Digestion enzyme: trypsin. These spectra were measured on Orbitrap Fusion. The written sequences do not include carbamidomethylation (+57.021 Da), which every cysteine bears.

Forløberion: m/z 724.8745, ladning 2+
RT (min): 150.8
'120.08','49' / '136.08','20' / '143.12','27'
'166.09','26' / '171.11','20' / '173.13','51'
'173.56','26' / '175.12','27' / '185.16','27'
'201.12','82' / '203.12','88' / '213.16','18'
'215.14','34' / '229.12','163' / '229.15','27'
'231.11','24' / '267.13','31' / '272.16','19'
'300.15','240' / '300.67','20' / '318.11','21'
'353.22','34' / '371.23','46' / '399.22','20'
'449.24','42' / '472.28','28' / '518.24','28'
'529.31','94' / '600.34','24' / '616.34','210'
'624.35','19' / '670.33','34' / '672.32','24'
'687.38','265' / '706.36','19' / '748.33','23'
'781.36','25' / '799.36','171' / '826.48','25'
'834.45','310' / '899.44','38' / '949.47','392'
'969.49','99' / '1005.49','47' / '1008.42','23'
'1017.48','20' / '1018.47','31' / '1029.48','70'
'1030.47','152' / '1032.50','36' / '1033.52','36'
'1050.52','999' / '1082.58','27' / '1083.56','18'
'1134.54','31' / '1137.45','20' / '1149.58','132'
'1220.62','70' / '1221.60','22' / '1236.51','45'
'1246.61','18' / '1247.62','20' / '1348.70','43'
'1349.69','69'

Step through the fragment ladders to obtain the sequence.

Precursor m/z 724.8745, charge 2+, neutral mass 1447.734 Da.

Take water plus a proton (19.018) as the start and read the y series from the C-terminus:
y1 175.12: +156.10 = R
y? 472.28: +297.16 = a gap, left open
y? 529.31: +57.03 = G
y? 616.34: +87.03 = S
y? 687.38: +71.04 = A
y? 834.45: +147.07 = F
y? 949.47: +115.02 = D
y? 1050.52: +101.05 = T
y? 1149.58: +99.06 = V
y? 1220.62: +71.04 = A
Final y -> MH+: 228.12 = a gap that fits D + L/I, or E + V (order open)

From a start of one proton (1.007), the b ions read from the N-terminal end:
b2 229.12: +228.11 = a gap that fits D + L/I, or E + V, or M + P (order open)
b3 300.15: +71.03 = A
b4 399.22: +99.07 = V

Partial sequence: {228.11}AVTDFASG{297.16}R.

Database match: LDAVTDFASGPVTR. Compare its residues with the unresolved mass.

228.11 Da is LD, whose residues add up to 228.111.
297.16 Da is PVT, whose residues add up to 297.169.
Its calculated mass is 1447.731 Da, and the precursor gives 1447.734.

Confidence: 0.99
Annotation: 120.08 is immonium F, 143.12 is internal AV-28, 171.11 is internal AV, 175.12 is y1, 201.12 is a2, 229.12 is b2, 272.16 is a3, 300.15 is b3, 371.23 is a4, 399.22 is b4, 472.28 is y4, 529.31 is y5, 616.34 is y6, 687.38 is y7, 834.45 is y8, 949.47 is y9, 1050.52 is y10, 1149.58 is y11, 1220.62 is y12